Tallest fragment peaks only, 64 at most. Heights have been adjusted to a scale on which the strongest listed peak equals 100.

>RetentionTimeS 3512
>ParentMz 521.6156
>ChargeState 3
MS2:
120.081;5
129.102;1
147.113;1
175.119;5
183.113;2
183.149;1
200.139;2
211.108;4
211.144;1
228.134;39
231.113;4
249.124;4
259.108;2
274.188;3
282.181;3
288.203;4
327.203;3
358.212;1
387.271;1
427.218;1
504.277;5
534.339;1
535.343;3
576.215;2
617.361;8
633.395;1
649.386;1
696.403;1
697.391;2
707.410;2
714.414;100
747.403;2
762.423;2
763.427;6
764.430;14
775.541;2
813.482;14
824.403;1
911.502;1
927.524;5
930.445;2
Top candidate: GHEDHIGALPYLLK
Assignment confidence: 0.35
Not ruled out: anything else, 0.65
Measured neutral mass: 1561.825 Da
What each peak is: 147.11 (y1) | 633.40 (y5) | 576.22 (b5) | 930.45 (b9) | 129.10 (y1-18)

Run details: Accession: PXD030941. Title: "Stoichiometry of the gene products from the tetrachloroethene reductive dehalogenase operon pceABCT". Digestion enzyme: trypsin. Mass spectrometer used: Orbitrap Exploris 480.